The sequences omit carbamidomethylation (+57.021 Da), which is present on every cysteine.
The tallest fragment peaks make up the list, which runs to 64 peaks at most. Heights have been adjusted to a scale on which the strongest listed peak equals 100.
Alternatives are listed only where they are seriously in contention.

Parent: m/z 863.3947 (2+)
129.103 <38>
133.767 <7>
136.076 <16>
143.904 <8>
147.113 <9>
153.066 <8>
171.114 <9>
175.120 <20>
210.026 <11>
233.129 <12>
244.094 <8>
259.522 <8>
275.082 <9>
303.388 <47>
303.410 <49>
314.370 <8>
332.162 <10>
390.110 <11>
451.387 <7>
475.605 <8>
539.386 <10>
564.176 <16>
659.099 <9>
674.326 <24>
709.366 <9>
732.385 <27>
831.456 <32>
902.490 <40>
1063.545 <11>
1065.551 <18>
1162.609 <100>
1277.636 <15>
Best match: SSNCDPYAVCNAIVR
P(correct): 99%
Modified residues: only the fixed ones
Theoretical neutral mass: 1724.7610 Da
Precursor error: +8.0 ppm
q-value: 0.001
Source protein: Glutamine synthetase 1, mitochondrial (Gs1, P20477)
Position in protein: 379-393
Protein's organism: Drosophila melanogaster
Termini: one end was not made by the enzyme
Stretches of unproven order: S1-C4, C10-V14
Annotation:
1162.609,y10
902.490,y8
831.456,y7
732.385,y6
175.120,y1
1065.551,y9
136.076,immonium Y
564.176,b5
1277.636,y11
390.110,internal NCD
332.162,internal PYA
275.082,internal NC
171.114,internal AV

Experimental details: Sample organism: Drosophila melanogaster. The proteins were cleaved with trypsin. Fragment ions were generated by HCD.